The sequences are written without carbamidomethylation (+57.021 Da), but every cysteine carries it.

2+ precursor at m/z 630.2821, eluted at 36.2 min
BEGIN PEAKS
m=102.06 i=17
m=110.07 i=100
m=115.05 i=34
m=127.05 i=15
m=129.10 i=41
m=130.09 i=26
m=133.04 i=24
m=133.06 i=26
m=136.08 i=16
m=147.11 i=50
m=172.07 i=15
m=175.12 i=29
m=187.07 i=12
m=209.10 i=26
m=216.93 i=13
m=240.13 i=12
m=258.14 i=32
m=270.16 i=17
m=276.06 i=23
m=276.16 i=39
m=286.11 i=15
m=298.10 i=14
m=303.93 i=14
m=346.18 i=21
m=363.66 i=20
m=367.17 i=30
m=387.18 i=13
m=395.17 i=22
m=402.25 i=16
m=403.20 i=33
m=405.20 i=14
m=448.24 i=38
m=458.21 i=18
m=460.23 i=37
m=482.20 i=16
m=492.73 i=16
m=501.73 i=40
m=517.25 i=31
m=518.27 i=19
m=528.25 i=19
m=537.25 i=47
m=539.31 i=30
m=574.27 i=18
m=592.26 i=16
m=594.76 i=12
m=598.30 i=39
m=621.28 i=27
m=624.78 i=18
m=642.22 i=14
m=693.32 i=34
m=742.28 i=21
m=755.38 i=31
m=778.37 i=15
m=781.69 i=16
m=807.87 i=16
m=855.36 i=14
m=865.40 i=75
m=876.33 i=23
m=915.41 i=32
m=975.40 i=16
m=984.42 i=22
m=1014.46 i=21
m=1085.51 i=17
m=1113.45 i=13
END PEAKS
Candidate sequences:
1. ADAHSMELEEK	0.99
Mods: none | Chemical formula: C51H82N14O21S | Precursor mass error: -0.3 ppm | Explained intensity: 47% | Protein match: Secretogranin-1 (Chgb, P16014) | Position in protein: 216-226 | Taxon: Mus musculus
Annotation:
m/z 110.07: immonium H
m/z 865.40: y7
m/z 147.11: y1
m/z 537.25: y9^2
m/z 129.10: y1-H2O
m/z 501.73: y8^2
m/z 276.16: y2
m/z 258.14: y2-H2O
m/z 367.17: a4
m/z 621.28: precursor-H2O^2
m/z 130.09: y1-NH3
m/z 209.10: int(AH)
m/z 395.17: b4
m/z 984.42: b9
m/z 742.28: b7
m/z 528.25: y9-H2O^2
m/z 102.06: immonium E
m/z 482.20: b5
m/z 492.73: y8-H2O^2
m/z 778.37: y6
m/z 855.36: b8
m/z 405.20: y3
m/z 1113.45: b10
m/z 387.18: y3-H2O
m/z 187.07: b2
m/z 594.76: y10^2

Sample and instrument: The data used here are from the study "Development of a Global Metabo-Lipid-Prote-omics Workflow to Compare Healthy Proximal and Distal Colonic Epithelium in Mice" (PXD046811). This sample is of Mus musculus origin. Recorded for this sample: genotype: wild type; health: healthy. Protein cleavage by trypsin. MS instrument: Q Exactive HF-X | fragmentation: HCD.